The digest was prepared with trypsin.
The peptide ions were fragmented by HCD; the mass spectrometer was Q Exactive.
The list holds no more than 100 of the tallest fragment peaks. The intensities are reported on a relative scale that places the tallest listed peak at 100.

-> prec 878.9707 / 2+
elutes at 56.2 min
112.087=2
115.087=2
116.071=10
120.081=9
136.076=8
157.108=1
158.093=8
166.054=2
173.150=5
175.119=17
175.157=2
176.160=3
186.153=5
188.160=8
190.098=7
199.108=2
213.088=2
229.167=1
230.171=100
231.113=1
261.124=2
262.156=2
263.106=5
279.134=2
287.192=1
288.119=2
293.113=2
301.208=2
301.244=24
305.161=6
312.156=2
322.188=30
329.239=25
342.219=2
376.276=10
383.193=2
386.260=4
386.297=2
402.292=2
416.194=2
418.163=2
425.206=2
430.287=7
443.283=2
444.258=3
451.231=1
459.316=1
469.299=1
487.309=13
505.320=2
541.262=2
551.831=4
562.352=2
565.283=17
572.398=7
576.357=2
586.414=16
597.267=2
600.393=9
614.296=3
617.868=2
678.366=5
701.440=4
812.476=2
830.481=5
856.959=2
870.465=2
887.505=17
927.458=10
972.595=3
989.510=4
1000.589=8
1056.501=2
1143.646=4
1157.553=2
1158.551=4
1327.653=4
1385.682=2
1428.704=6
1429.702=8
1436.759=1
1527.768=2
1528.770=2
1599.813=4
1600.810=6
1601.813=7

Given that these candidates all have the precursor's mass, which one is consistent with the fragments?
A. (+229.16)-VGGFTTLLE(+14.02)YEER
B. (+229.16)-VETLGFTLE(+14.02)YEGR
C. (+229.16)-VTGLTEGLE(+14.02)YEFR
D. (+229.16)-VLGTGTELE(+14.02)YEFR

Choice C, (+229.16)-VTGLTEGLE(+14.02)YEFR.

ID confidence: good
Fragment ions:
intact tag 230.171
y2 322.188
b1 329.239
a1 301.244
y1 175.119
b7 887.505
b3 487.309
y7 927.458
imm(F) 120.081
b4 600.393
b8 1000.589
y1-NH3 158.093
imm(Y) 136.076
y12 isotope 1429.702
a4 572.398
b2 430.287
y2-NH3 305.161
y12 1428.704
b6 830.481
b5 701.440
y11 1327.653
b9 1143.646
a8 972.595
y4 614.296
int. YE 293.113
parent-NH3++ 870.465
y9 1157.553
y8 1056.501
b6-H2O 812.476
int. TEG 288.119
a2 402.292
imm(R-NH3) 112.087
y4-NH3 597.267
a3 459.316
y3 451.231
b3-H2O 469.299
y1-H2O 157.108